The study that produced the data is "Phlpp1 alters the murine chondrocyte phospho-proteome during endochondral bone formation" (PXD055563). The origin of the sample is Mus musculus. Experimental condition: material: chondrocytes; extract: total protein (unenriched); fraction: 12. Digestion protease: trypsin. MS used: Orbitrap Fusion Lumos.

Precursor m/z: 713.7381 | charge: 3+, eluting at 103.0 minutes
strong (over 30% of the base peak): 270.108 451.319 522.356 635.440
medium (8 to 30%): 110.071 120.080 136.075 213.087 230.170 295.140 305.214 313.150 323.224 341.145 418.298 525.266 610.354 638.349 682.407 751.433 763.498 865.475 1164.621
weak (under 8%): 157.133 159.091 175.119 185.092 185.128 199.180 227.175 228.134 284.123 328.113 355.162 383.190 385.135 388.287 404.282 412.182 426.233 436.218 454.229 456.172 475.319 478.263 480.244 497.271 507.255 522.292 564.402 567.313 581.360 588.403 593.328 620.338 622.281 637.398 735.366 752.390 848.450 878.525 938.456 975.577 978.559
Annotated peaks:
ion	m/z
int(AI-CO)	157.13
int(PD-CO)	185.09
int(AI)	185.13
a2	199.18
int(PD)	213.09
b2	227.18
int(IN)	228.13
int(GPD)	270.11
int(PDA)	284.12
whole tag	305.21
int(DPD)	328.11
int(GPDA)	341.15
int(PDAA)	355.16
int(LGPD)	383.19
int(DPDG)	385.14
y1	451.32
int(PDGAL)	454.23
b5-H2O	478.26
y2	522.36
int(PDGALA)	525.27
b6	567.31
a7	610.35
b7-H2O	620.34
y3	635.44
b7	638.35
b8	751.43
y5	763.50
b9-NH3	848.45
b9	865.48
y6	878.53
y7	975.58
b10	978.56
b12	1164.62
Best hit: LLGPDAAINLADPDGALAK(tmtpro)
Match confidence: 0.99
Formula: C89[13C]7H160N22[15N]2O30
Mass error: +0.8 ppm
Matched intensity: 70%
Cleavages seen: 12 of 18
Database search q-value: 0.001
Organism: Mus musculus
Observed mass: 2138.192 Da
Residues the ladder does not order: G3-A6, A11-D12, G15-A16